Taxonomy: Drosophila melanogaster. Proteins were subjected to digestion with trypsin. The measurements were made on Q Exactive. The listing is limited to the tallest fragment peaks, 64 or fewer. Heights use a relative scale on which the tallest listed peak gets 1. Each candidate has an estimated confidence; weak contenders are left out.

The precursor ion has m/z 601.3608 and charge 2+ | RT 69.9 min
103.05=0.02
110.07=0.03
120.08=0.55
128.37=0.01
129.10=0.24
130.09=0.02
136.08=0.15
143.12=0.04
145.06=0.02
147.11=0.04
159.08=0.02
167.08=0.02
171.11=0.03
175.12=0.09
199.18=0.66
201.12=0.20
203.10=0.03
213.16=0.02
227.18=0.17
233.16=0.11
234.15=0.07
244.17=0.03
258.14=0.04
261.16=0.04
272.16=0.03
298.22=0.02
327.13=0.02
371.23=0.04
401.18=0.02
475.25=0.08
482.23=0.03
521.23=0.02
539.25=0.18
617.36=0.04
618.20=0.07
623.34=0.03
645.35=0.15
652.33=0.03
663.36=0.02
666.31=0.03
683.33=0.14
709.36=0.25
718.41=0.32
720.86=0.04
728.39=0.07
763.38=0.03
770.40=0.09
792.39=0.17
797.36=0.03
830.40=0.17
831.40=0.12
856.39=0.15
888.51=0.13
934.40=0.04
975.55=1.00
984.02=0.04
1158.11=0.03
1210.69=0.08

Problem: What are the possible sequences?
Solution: LISGLTSELIR - firm

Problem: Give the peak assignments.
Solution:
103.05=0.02 [?]
110.07=0.03 [?]
120.08=0.55 [?]
128.37=0.01 [?]
129.10=0.24 [?]
130.09=0.02 [?]
136.08=0.15 [?]
143.12=0.04 [?]
145.06=0.02 [?]
147.11=0.04 [?]
159.08=0.02 [?]
167.08=0.02 [?]
171.11=0.03 [?]
175.12=0.09 [y1]
199.18=0.66 [a2]
201.12=0.20 [?]
203.10=0.03 [?]
213.16=0.02 [?]
227.18=0.17 [b2]
233.16=0.11 [?]
234.15=0.07 [?]
244.17=0.03 [?]
258.14=0.04 [internal ISG]
261.16=0.04 [?]
272.16=0.03 [internal GLT]
298.22=0.02 [?]
327.13=0.02 [?]
371.23=0.04 [b4]
401.18=0.02 [?]
475.25=0.08 [?]
482.23=0.03 [?]
521.23=0.02 [?]
539.25=0.18 [?]
617.36=0.04 [y5]
618.20=0.07 [?]
623.34=0.03 [?]
645.35=0.15 [?]
652.33=0.03 [?]
663.36=0.02 [?]
666.31=0.03 [?]
683.33=0.14 [?]
709.36=0.25 [?]
718.41=0.32 [y6]
720.86=0.04 [?]
728.39=0.07 [?]
763.38=0.03 [?]
770.40=0.09 [?]
792.39=0.17 [?]
797.36=0.03 [?]
830.40=0.17 [?]
831.40=0.12 [?]
856.39=0.15 [?]
888.51=0.13 [y8]
934.40=0.04 [?]
975.55=1.00 [y9]
984.02=0.04 [?]
1158.11=0.03 [?]
1210.69=0.08 [?]

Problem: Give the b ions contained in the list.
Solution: b2 and b4.

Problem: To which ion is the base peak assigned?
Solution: That's y9 at m/z 975.55, in other words the last 9 residues (SGLTSELIR), charge 1+.

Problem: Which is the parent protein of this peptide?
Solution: Dynein-1, subspecies f (Dhc98D, Q9VAV5), residues 3933 to 3943 (other genes whose proteins hold it: 1).